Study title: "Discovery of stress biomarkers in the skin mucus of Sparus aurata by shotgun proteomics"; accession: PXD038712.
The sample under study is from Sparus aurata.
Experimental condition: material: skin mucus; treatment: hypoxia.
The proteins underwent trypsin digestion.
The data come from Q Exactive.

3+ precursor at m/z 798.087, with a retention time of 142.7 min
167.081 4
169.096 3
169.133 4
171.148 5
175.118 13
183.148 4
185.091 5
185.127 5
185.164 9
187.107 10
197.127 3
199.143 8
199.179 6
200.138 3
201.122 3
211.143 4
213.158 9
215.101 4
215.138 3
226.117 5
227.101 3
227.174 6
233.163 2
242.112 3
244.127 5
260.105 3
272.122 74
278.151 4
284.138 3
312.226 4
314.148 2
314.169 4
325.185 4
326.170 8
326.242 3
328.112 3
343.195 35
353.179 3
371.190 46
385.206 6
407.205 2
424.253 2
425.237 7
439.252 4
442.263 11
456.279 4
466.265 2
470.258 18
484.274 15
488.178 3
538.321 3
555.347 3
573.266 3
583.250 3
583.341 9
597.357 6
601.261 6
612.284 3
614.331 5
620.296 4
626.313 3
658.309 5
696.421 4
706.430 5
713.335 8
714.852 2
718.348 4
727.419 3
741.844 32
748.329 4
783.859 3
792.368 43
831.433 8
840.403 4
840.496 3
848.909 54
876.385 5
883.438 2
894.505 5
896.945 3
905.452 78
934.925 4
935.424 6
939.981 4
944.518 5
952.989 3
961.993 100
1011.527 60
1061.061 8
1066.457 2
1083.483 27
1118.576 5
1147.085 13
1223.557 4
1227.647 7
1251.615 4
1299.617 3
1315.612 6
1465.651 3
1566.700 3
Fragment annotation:
- 961.99: y17++
- 905.45: y16++
- 272.12: b3
- 1011.53: y18++
- 848.91: y15++
- 371.19: b4
- 792.37: y14++
- 343.20: a4
- 741.84: y13++
- 1083.48: y10
- 470.26: b5
- 1147.09: y21++
- 175.12: y1
- 442.26: a5
- 187.11: internal DV-CO
- 583.34: b6
- 213.16: internal VI
- 185.16: internal VI-CO
- 199.14: internal VV
- 1061.06: y19++
- 713.34: y12++
- 227.17: internal II
- 199.18: internal II-CO
- 171.15: internal VV-CO
- 1118.58: y20++
- 244.13: a3
- 620.30: y11++
- 314.17: internal DVV
- 215.10: internal DV
- 696.42: b7
- 312.23: internal VVI
- 840.40: y15-NH3++
- 555.35: a6
- 242.11: internal PGS
- 215.14: internal LT
- 896.95: y16-NH3++
- 783.86: y14-NH3++
- 326.24: internal VII
- 353.18: b4-H2O
- 952.99: y17-H2O++
- 1465.65: y13-NH3
- 1566.70: y14-NH3
- 197.13: internal LT-H2O
- 407.21: y3
- 1066.46: y10-NH3
What it could be:
  VGDVVIILTGWRPGSGYTNTMR (99%)
Elemental formula: C106H170N30O31S
Calculated mass: 2391.2369 Da
Explained intensity: 76%
Bond coverage: 14 of 21
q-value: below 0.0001
Neutral mass: 2391.239 Da